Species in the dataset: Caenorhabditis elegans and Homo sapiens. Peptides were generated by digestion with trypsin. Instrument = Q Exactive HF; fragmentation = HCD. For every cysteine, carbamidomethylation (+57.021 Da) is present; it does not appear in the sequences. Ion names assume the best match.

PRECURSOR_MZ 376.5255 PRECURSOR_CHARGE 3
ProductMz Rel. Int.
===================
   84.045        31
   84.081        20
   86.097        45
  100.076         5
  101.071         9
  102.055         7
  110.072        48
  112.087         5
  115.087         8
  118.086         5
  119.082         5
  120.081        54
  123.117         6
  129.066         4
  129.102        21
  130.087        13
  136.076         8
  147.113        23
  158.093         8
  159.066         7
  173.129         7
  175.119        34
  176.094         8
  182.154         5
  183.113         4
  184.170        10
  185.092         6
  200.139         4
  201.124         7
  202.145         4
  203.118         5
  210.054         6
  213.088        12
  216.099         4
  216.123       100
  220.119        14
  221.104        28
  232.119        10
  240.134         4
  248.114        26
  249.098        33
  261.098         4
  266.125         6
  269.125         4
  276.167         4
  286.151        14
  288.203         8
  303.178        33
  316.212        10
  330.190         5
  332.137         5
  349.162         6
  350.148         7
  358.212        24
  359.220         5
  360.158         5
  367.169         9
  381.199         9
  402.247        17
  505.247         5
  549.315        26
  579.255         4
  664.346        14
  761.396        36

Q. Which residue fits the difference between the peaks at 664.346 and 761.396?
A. It works out to 97.050, which fits proline (P) (residue mass 97.053).

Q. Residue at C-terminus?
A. R (arginine).

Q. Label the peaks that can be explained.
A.
175.119	y1 +R
303.178	y2 +Q
402.247	y3 +V
549.315	y4 +F
664.346	y5 +D
761.396	y6 +P
381.199	y6++
367.169	b3 +TQH
579.255	b5 +PD
158.093	y1-NH3
286.151	y2-NH3
505.247	y8-NH3++
213.088	b2-NH3
349.162	b3-H2O
350.148	b3-NH3
360.158	int PDF
84.045	immonium Q-NH3
101.071	immonium Q
110.072	immonium H
112.087	immonium R-NH3
120.081	immonium F

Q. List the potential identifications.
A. TQHPDFVQR
Estimated probability: 99%

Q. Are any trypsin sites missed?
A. No missed sites.

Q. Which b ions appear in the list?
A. b3 and b5.